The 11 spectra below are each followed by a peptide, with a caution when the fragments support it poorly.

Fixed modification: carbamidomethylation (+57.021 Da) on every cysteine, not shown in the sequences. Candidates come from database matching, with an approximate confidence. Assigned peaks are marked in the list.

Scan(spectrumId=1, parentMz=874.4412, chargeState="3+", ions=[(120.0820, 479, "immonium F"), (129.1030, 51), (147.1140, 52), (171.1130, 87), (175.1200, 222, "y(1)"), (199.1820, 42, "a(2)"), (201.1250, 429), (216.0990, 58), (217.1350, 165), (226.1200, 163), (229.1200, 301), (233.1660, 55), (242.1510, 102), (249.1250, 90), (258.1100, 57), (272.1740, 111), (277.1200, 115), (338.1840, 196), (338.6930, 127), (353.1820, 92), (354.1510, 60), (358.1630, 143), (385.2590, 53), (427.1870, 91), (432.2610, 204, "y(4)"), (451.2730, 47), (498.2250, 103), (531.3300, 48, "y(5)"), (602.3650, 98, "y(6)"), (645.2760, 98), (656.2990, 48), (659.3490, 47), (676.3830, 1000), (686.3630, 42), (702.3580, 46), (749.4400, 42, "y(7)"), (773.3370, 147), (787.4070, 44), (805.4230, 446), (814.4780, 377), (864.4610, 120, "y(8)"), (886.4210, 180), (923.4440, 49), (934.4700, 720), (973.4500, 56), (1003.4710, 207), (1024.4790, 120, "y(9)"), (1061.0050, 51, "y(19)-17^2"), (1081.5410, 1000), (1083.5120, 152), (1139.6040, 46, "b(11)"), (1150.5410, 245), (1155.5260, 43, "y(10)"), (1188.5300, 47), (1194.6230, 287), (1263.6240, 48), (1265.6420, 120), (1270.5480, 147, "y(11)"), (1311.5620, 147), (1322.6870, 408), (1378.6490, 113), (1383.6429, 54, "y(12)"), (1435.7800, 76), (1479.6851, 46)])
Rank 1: ILAEGIGEVQEVIDMCDFAVGLSR
Confidence in the match: 90%

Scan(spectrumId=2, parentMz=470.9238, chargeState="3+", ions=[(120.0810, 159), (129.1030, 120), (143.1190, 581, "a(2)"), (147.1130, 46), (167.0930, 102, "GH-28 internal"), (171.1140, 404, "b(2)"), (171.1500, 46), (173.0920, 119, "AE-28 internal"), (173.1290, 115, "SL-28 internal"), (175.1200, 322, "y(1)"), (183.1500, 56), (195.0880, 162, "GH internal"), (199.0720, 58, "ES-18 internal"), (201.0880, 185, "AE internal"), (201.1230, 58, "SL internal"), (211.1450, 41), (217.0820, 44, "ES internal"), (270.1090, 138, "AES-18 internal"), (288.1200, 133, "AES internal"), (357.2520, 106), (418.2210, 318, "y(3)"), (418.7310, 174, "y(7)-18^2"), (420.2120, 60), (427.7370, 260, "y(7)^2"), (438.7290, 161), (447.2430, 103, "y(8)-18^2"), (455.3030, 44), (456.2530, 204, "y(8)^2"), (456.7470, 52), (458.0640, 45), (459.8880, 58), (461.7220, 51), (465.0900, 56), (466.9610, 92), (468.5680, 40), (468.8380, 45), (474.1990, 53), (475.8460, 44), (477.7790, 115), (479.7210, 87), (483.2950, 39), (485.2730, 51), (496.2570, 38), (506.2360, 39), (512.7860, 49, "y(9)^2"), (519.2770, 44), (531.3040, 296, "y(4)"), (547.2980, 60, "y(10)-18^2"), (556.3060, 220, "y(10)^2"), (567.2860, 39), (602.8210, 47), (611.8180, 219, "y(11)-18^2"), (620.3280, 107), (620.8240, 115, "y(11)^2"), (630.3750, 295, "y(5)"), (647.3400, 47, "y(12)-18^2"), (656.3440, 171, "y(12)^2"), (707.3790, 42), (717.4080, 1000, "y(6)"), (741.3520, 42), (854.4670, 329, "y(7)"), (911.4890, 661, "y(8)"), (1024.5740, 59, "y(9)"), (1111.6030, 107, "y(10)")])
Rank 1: VAESLGHSVLGWR
Confidence in the match: 99%

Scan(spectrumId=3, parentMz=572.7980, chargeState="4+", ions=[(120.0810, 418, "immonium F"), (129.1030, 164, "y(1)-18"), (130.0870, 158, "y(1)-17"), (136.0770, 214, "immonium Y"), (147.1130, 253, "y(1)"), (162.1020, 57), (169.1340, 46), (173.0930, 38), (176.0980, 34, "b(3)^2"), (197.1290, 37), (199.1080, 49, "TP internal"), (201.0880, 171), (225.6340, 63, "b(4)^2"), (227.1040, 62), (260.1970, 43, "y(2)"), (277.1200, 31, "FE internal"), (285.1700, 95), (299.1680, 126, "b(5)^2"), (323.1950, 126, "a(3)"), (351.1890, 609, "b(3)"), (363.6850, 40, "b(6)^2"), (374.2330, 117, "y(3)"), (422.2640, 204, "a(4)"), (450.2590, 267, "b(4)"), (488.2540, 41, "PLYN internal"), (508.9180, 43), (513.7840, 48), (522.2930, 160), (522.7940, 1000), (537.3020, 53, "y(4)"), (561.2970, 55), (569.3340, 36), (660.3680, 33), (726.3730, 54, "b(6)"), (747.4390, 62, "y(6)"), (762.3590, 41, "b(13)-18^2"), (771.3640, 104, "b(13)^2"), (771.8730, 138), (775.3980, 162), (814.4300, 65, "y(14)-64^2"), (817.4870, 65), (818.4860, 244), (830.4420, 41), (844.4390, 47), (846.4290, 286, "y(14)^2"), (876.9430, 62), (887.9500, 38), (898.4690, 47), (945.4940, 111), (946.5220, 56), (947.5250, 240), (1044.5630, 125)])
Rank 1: RGHVFEEM[Oxidation]QRPGTPLYNIK
Confidence in the match: 99%

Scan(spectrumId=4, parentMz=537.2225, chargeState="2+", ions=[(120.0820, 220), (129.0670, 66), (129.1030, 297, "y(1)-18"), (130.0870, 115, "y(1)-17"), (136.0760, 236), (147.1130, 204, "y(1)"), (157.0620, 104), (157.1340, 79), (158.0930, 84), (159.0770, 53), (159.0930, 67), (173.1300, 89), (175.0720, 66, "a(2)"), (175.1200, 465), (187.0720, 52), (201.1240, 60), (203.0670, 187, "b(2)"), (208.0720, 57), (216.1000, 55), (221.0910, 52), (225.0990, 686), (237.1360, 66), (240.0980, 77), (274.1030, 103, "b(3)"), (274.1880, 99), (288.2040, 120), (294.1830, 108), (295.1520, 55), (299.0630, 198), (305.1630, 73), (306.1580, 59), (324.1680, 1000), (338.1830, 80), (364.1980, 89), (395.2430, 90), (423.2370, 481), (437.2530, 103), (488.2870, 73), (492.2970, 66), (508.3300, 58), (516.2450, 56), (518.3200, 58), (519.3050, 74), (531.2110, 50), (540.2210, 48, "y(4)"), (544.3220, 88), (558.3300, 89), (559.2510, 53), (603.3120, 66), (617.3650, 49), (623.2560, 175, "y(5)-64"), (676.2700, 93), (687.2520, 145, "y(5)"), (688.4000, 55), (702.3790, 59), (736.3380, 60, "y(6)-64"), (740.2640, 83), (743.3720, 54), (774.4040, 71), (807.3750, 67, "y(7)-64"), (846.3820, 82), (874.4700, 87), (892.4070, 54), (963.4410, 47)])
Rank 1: SDAIM[Oxidation]DM[Oxidation]MK
Confidence in the match: 45%
Close rivals: SDAIM[Oxidation]DMM[Oxidation]K, probability 40%

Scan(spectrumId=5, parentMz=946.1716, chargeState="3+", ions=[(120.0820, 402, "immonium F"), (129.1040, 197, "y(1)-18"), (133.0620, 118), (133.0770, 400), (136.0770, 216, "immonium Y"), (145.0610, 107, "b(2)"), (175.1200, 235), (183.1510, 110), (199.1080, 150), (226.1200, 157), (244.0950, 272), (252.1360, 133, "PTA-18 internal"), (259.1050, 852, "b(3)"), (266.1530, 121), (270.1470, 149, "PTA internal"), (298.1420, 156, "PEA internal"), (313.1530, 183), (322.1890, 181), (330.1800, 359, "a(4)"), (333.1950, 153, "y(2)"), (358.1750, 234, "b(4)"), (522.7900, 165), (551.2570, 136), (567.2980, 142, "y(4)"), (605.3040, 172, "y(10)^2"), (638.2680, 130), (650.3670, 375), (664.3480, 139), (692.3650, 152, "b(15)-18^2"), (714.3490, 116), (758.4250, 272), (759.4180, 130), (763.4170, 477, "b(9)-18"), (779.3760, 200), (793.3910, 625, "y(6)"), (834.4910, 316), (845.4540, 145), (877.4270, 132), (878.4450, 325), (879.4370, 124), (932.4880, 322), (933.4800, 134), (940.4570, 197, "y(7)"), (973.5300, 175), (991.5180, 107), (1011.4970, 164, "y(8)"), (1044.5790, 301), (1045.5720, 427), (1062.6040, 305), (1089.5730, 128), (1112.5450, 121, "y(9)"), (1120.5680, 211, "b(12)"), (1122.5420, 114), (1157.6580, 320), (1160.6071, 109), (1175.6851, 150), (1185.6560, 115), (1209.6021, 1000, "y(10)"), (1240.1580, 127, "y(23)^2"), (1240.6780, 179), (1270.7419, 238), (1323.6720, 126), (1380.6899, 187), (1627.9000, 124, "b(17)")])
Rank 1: SGNVPGVGLMHAPIALLPTAFPEAYWK
Confidence in the match: 90%

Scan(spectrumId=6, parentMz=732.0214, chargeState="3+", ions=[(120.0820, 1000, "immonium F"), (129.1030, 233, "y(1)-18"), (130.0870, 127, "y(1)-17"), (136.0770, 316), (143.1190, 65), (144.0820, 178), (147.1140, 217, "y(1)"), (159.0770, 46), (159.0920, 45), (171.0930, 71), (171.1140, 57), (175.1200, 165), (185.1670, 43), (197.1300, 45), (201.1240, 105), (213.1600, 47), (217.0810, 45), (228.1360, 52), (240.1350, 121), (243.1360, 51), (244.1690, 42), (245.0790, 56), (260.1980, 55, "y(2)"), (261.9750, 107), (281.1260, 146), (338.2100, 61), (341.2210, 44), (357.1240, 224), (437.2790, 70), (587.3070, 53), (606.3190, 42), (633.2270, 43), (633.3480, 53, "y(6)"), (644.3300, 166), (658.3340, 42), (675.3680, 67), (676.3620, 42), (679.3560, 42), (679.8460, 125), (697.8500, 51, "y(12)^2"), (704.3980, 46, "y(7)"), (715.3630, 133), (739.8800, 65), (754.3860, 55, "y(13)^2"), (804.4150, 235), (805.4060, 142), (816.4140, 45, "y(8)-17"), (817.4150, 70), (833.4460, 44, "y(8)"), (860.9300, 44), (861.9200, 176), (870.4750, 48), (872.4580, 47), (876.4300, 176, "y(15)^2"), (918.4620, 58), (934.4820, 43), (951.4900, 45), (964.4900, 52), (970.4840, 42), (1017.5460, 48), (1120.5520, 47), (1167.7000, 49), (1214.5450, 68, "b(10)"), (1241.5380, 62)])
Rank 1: [Gln->pyro-Glu]-QSMLDEIEREFEAATNSLK
Confidence in the match: 99%

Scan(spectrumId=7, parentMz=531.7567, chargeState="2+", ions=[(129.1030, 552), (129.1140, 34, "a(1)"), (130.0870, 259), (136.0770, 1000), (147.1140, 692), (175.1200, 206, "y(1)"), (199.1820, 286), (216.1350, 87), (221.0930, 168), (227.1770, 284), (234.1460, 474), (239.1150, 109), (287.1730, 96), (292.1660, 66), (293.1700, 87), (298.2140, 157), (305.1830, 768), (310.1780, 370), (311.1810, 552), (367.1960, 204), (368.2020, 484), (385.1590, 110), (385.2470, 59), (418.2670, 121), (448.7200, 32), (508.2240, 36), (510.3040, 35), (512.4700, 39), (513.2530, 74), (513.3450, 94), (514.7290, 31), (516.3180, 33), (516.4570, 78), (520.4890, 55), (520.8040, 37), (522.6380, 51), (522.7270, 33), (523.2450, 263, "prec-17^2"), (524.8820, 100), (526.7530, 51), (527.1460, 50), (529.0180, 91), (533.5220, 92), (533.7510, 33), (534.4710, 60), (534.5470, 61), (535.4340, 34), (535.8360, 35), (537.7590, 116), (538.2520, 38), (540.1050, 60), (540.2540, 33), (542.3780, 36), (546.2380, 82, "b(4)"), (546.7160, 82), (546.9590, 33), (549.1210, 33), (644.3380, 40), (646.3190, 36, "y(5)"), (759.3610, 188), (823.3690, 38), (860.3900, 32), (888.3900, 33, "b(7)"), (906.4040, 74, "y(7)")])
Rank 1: RMEEVNER
Confidence in the match: 90%

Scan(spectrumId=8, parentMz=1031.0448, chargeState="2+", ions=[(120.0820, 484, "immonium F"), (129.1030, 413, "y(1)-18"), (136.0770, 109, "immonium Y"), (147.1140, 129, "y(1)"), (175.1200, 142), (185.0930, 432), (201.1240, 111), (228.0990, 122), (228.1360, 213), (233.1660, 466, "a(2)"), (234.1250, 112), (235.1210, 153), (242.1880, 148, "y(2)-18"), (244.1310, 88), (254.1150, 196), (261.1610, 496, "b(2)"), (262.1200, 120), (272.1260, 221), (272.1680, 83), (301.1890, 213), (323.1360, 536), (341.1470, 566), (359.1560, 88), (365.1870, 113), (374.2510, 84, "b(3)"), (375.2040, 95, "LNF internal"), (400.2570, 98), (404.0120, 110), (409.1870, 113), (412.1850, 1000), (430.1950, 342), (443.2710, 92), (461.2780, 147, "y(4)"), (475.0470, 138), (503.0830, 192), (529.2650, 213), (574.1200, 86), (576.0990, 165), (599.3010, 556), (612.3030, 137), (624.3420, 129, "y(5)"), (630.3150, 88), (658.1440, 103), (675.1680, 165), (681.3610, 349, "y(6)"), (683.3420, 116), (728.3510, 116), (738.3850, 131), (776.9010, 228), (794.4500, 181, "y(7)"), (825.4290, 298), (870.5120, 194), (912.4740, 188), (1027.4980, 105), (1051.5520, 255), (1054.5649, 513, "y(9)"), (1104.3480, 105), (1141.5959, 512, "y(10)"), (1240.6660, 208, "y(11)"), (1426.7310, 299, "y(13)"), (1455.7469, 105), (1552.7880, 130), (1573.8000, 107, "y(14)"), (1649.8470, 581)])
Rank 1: FLLNFGEVSPYLGYNSLK
Confidence in the match: 99%

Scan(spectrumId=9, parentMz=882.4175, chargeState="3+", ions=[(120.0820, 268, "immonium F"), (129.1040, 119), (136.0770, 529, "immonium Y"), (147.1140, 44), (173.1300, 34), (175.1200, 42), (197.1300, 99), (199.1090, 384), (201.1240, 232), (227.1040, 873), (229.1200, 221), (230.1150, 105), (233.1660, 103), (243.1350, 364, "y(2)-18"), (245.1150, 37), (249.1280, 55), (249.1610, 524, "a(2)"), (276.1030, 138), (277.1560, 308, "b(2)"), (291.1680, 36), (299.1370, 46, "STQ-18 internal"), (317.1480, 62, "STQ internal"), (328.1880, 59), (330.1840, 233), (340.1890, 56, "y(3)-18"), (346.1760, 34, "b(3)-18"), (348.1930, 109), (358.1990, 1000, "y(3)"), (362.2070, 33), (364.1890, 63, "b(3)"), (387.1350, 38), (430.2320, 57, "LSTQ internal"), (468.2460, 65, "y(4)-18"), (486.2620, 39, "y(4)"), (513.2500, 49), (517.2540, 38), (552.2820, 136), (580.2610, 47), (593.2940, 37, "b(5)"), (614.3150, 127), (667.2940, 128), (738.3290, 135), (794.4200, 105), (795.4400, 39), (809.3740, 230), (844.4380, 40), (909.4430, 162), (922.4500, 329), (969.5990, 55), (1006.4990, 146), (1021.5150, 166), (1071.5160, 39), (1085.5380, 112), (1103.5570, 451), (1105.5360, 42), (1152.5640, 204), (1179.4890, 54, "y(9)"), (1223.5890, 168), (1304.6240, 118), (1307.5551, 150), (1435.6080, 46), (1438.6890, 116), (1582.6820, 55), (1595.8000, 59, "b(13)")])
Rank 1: YLSTQLFQSIREECEQM[Oxidation]QPEL
Confidence in the match: 90%

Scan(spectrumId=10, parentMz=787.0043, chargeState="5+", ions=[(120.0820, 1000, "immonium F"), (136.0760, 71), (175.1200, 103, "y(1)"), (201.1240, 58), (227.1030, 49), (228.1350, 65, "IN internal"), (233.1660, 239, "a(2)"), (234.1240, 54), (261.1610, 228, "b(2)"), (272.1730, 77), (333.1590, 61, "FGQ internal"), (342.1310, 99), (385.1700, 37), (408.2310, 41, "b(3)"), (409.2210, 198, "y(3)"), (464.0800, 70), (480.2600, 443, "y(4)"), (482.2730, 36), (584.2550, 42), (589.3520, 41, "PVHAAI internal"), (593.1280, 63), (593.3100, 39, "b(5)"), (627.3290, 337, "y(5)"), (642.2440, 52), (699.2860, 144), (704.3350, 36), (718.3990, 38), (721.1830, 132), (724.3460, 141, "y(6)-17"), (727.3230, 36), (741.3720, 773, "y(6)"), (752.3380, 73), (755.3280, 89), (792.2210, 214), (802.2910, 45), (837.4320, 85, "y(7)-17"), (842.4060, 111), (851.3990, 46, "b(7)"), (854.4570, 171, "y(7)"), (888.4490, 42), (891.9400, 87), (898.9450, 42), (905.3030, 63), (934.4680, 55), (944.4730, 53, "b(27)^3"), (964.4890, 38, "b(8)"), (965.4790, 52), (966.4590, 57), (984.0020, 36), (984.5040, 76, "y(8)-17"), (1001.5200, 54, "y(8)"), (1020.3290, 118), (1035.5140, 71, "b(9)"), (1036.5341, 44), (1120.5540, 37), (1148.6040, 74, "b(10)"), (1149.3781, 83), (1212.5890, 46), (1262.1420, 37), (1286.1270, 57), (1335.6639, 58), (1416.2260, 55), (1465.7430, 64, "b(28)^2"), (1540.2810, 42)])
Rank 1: LFFGQEEIAIPVHAAIEAACAAHPTADVFINFASFR
Confidence in the match: 90%

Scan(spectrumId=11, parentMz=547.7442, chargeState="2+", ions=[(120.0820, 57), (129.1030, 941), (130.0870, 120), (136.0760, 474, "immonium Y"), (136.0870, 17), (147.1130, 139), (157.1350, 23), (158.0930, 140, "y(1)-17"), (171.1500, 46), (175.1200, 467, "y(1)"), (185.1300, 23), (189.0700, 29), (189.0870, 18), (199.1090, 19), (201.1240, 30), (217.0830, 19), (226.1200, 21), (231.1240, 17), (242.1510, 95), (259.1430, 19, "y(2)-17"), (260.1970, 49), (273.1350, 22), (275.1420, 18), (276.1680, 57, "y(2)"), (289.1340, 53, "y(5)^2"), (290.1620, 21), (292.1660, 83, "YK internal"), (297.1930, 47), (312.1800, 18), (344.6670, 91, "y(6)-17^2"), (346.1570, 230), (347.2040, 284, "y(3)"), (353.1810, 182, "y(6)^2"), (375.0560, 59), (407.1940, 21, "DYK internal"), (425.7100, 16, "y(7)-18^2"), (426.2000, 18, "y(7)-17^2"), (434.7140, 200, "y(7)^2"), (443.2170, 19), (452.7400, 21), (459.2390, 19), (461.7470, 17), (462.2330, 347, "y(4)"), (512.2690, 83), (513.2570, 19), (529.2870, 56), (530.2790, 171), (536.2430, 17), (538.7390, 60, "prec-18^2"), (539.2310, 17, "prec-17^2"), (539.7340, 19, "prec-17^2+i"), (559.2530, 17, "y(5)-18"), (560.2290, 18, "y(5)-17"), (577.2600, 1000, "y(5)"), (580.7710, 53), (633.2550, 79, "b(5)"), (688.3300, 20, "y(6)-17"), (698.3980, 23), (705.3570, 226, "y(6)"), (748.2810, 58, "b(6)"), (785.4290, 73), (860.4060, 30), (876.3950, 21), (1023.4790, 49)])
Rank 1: [Gln->pyro-Glu]-QDYKDDATR
Confidence in the match: 99%

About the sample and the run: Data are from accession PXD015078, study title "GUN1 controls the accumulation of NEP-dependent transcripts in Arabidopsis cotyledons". The biological source of the sample is Arabidopsis thaliana. Soluble proteins from ground 6 DAS seedlings in HEPES buffer, short SDS-PAGE, in-gel trypsin digestion; nanoLC on a 40 cm C18 column, 60 min gradient, Q Exactive HF DDA (top 30). The peptides result from digestion with trypsin.